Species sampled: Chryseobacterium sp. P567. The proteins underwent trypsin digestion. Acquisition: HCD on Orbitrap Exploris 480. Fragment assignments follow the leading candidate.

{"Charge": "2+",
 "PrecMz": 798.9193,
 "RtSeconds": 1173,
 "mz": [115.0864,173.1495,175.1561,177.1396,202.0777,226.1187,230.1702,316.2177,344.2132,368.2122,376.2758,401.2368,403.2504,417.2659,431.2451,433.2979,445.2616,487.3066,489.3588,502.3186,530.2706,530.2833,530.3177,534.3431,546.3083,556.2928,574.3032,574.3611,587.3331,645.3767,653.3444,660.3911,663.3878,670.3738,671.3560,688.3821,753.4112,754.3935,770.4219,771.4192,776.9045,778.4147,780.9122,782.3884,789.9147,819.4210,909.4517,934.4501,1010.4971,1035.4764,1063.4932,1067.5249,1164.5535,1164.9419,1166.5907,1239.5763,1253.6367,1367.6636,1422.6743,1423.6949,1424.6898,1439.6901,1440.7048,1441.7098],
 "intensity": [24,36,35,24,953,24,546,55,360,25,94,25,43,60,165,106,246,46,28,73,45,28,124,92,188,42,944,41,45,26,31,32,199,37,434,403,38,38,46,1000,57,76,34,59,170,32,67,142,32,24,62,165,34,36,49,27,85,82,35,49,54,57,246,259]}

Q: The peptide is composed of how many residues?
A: 11 residues in total.

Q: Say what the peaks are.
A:
  376.2758 y1
  433.2979 y2
  534.3431 y3
  663.3878 y4
  778.4147 y5
  909.4517 y6
  1010.4971 y7
  1067.5249 y8
  1166.5907 y9
  1253.6367 y10
  344.2132 b1
  431.2451 b2
  530.3177 b3
  587.3331 b4
  688.3821 b5
  819.4210 b6
  934.4501 b7
  1063.4932 b8
  645.3767 y4-18
  670.3738 b5-18
  671.3560 b5-17
  316.2177 a1
  403.2504 a2
  502.3186 a3
  660.3911 a5
  789.9147 precursor-18^2
  230.1702 cleaved tag

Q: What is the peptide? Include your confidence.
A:
- (tmt)-NSVGTMDETGK(tmt) (confidence 0.99)

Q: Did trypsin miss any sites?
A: No site was missed.

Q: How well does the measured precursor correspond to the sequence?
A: Using the theoretical m/z of 798.9188, one obtains an error of +0.6 ppm.